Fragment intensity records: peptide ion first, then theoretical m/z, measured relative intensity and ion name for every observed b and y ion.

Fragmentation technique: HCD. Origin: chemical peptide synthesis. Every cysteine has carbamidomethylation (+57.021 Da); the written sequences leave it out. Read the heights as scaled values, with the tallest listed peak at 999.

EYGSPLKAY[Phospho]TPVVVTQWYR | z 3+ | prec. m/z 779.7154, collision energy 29
<pre>
m=175.119;h=70 (y1)
m=293.113;h=60 (b2)
m=338.182;h=90 (y2)
m=377.188;h=30 (y5^2)
m=437.167;h=20 (b4)
m=524.262;h=180 (y3)
m=545.236;h=20 (b9^2)
m=574.317;h=110 (y9^2)
m=595.760;h=20 (b10^2)
m=644.286;h=90 (b11^2)
m=647.304;h=20 (b6)
m=652.320;h=230 (y4)
m=693.821;h=110 (b12^2)
m=743.355;h=50 (b13^2)
m=753.368;h=749 (y5)
m=843.413;h=20 (b15^2)
m=845.921;h=20 (y13^2)
m=852.436;h=739 (y6)
m=951.505;h=999 (y7)
m=1023.016;h=60 (y17^2)
m=1050.573;h=90 (y8)
m=1089.465;h=60 (b9)
m=1147.626;h=120 (y9)
m=1190.513;h=320 (b10)
m=1386.634;h=100 (b12)
m=1485.703;h=20 (b13)
</pre>

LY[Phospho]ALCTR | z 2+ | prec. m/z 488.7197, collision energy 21
<pre>
m=175.119;h=50 (y1)
m=276.167;h=110 (y2)
m=357.121;h=689 (b2)
m=428.158;h=300 (b3)
m=436.197;h=410 (y3)
m=541.242;h=170 (b4)
m=549.281;h=230 (y4)
m=620.318;h=999 (y5)
m=701.273;h=30 (b5)
m=802.320;h=10 (b6)
m=863.348;h=400 (y6)
</pre>

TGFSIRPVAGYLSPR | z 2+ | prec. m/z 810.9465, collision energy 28
<pre>
m=175.119;h=175 (y1)
m=272.172;h=158 (y2)
m=306.145;h=70 (b3)
m=359.204;h=70 (y3)
m=393.177;h=70 (b4)
m=472.288;h=53 (y4)
m=506.261;h=53 (b5)
m=614.862;h=70 (y11^2)
m=658.378;h=53 (y12^2)
m=662.362;h=368 (b6)
m=692.373;h=105 (y6)
m=723.891;h=53 (b14^2)
m=731.912;h=53 (y13^2)
m=760.423;h=70 (y14^2)
m=763.410;h=53 (y7)
m=929.520;h=88 (b9)
m=959.531;h=999 (y9)
m=986.542;h=70 (b10)
m=1149.605;h=123 (b11)
m=1262.689;h=140 (b12)
m=1349.721;h=368 (b13)
</pre>

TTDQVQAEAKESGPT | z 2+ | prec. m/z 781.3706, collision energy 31
<pre>
m=120.066;h=30 (y1)
m=203.103;h=380 (b2)
m=217.118;h=719 (y2)
m=274.140;h=210 (y3)
m=318.130;h=180 (b3)
m=361.172;h=70 (y4)
m=446.188;h=729 (b4)
m=490.214;h=80 (y5)
m=509.246;h=110 (y10^2)
m=545.257;h=450 (b5)
m=618.309;h=400 (y6)
m=673.315;h=210 (b6)
m=689.346;h=549 (y7)
m=721.842;h=50 (b14^2)
m=744.352;h=170 (b7)
m=818.389;h=529 (y8)
m=873.395;h=70 (b8)
m=889.426;h=999 (y9)
m=944.432;h=70 (b9)
m=1017.485;h=879 (y10)
m=1116.553;h=360 (y11)
m=1201.570;h=80 (b11)
m=1244.612;h=40 (y12)
m=1288.602;h=110 (b12)
m=1345.623;h=110 (b13)
m=1359.639;h=90 (y13)
</pre>

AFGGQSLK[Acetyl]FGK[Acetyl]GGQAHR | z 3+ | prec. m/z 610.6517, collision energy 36
<pre>
m=175.119;h=270 (y1)
m=219.113;h=240 (b2)
m=276.134;h=90 (b3)
m=312.178;h=160 (y2)
m=383.215;h=160 (y3)
m=398.215;h=90 (y7^2)
m=426.725;h=40 (y8^2)
m=500.260;h=100 (y9^2)
m=511.274;h=110 (y4)
m=568.295;h=160 (y5)
m=585.312;h=180 (y10^2)
m=625.316;h=879 (y6)
m=685.370;h=40 (y12^2)
m=795.422;h=170 (y7)
m=806.421;h=140 (y15^2)
m=852.443;h=989 (y8)
m=999.512;h=999 (y9)
m=1169.617;h=440 (y10)
m=1282.702;h=110 (y11)
m=1369.734;h=70 (y12)
</pre>

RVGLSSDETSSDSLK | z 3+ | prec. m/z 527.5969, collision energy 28
<pre>
m=147.113;h=120 (y1)
m=256.177;h=50 (b2)
m=257.161;h=70 (b5^2)
m=260.197;h=40 (y2)
m=313.198;h=100 (b3)
m=318.664;h=50 (y6^2)
m=347.229;h=120 (y3)
m=358.190;h=50 (b7^2)
m=369.187;h=120 (y7^2)
m=422.712;h=70 (b8^2)
m=426.282;h=500 (b4)
m=462.256;h=130 (y4)
m=473.235;h=140 (b9^2)
m=513.314;h=430 (b5)
m=549.288;h=430 (y5)
m=600.346;h=340 (b6)
m=636.320;h=999 (y6)
m=715.373;h=729 (b7)
m=737.368;h=789 (y7)
m=844.416;h=440 (b8)
m=866.410;h=180 (y8)
m=945.464;h=50 (b9)
m=981.437;h=70 (y9)
m=1068.469;h=20 (y10)
</pre>

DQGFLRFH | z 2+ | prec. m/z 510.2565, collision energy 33
<pre>
m=156.077;h=999 (y1)
m=244.093;h=190 (b2)
m=301.114;h=110 (b3)
m=303.145;h=70 (y2)
m=360.203;h=20 (y5^2)
m=388.714;h=50 (y6^2)
m=452.743;h=30 (y7^2)
m=459.246;h=110 (y3)
m=572.330;h=140 (y4)
m=717.368;h=50 (b6)
m=719.399;h=90 (y5)
m=776.420;h=490 (y6)
m=864.436;h=40 (b7)
</pre>

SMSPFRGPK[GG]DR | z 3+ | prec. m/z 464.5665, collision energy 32
<pre>
m=175.119;h=100 (y1)
m=219.080;h=100 (b2)
m=290.146;h=10 (y2)
m=306.112;h=20 (b3)
m=421.733;h=20 (y6^2)
m=495.267;h=90 (y7^2)
m=543.794;h=450 (y8^2)
m=587.310;h=999 (y9^2)
m=629.337;h=10 (y4)
m=652.830;h=60 (y10^2)
m=686.358;h=60 (y5)
</pre>

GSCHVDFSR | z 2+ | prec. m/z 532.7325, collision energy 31
<pre>
m=145.061;h=40 (b2)
m=175.119;h=140 (y1)
m=262.151;h=90 (y2)
m=305.091;h=30 (b3)
m=380.690;h=719 (y6^2)
m=409.219;h=509 (y3)
m=442.150;h=260 (b4)
m=460.706;h=450 (y7^2)
m=504.222;h=170 (y8^2)
m=524.246;h=989 (y4)
m=541.219;h=170 (b5)
m=623.315;h=999 (y5)
m=656.246;h=140 (b6)
m=760.374;h=709 (y6)
m=803.314;h=30 (b7)
m=890.346;h=10 (b8)
m=920.404;h=130 (y7)
</pre>

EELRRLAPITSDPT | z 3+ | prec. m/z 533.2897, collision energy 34
<pre>
m=120.066;h=20 (y1)
m=217.118;h=450 (y2)
m=342.693;h=10 (b5^2)
m=434.754;h=50 (b7^2)
m=483.280;h=20 (b8^2)
m=539.822;h=80 (b9^2)
m=590.346;h=40 (b10^2)
m=633.862;h=70 (b11^2)
m=691.375;h=999 (b12^2)
</pre>

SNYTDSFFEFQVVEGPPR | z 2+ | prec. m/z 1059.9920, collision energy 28
<pre>
m=175.119;h=50 (y1)
m=202.082;h=390 (b2)
m=272.172;h=50 (y2)
m=365.146;h=260 (b3)
m=369.224;h=400 (y3)
m=426.246;h=999 (y4)
m=466.193;h=140 (b4)
m=555.289;h=739 (y5)
m=581.220;h=170 (b5)
m=654.357;h=759 (y6)
m=668.252;h=130 (b6)
m=753.425;h=400 (y7)
m=815.321;h=150 (b7)
m=881.484;h=519 (y8)
m=959.455;h=20 (y16^2)
m=962.389;h=110 (b8)
m=1028.552;h=969 (y9)
m=1091.432;h=90 (b9)
m=1157.595;h=649 (y10)
m=1238.500;h=60 (b10)
m=1304.663;h=859 (y11)
m=1366.559;h=50 (b11)
m=1451.732;h=230 (y12)
m=1465.627;h=50 (b12)
m=1538.764;h=190 (y13)
m=1564.695;h=20 (b13)
m=1653.791;h=100 (y14)
m=1754.838;h=60 (y15)
</pre>